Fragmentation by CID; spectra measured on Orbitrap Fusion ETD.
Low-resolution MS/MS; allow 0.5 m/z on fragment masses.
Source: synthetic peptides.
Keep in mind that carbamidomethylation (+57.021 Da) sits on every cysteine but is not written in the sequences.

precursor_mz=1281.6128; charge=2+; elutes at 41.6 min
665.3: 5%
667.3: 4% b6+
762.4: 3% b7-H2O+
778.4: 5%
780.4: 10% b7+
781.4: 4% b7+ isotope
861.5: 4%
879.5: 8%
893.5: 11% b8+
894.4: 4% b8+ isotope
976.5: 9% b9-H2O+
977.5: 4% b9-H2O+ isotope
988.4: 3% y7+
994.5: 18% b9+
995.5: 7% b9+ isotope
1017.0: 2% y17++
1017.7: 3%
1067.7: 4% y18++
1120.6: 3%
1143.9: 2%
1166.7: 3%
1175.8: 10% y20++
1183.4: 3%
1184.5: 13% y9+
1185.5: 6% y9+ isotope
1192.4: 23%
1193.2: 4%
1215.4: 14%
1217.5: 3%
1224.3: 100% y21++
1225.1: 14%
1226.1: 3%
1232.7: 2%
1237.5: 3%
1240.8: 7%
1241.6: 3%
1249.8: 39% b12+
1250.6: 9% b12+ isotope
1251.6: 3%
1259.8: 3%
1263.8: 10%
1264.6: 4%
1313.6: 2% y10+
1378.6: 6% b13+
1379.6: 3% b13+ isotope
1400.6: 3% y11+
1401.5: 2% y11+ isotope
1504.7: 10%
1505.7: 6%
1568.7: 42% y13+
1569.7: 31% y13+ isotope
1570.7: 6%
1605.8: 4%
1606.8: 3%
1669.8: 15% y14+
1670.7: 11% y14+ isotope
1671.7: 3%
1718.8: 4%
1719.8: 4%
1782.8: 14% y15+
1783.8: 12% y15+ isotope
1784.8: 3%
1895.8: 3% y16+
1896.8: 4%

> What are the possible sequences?
DPSETHILTPASEPVFYQVM[Oxidation]ER
How sure: 0.99